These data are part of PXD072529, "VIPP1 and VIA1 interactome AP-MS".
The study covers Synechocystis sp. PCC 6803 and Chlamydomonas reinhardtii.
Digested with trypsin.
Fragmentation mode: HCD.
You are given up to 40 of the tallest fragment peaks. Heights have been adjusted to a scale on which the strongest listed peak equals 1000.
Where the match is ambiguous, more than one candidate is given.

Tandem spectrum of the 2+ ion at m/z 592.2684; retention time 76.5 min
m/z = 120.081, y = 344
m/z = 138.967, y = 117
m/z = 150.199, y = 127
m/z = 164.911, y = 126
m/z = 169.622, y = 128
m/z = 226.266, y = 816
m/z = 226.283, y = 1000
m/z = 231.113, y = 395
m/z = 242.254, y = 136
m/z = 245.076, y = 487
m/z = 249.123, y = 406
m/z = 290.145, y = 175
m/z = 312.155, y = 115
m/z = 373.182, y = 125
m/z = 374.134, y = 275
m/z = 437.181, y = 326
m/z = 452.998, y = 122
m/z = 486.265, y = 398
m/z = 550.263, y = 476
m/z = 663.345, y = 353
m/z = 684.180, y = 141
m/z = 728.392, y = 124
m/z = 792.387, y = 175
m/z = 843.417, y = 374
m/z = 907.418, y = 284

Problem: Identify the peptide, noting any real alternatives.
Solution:
- EFDELLM(+15.99)DR, probability 99%

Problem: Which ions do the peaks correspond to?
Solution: {"y2+": 290.145, "y3+": 437.181, "y4+": 550.263, "y5+": 663.345, "y6+": 792.387, "y7+": 907.418, "y3-CH4SO+": 373.182, "y4-CH4SO+": 486.265, "y6-CH4SO+": 728.392, "y7-CH4SO+": 843.417, "b3-H2O+": 374.134, "a2+": 249.123, "immonium F": 120.081}

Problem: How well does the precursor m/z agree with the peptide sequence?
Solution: The theoretical m/z is 592.2686, which gives an error of -0.4 ppm.

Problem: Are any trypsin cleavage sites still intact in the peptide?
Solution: No missed sites.

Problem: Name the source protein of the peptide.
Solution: Uncharacterized protein (CHLRE_07g355900v5, A0A2K3DLM0, Chlamydomonas reinhardtii), residues 297 to 305.

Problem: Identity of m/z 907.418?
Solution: That peak, m/z 907.418, is y7+: the last 7 residues (DELLMDR), charge 1+.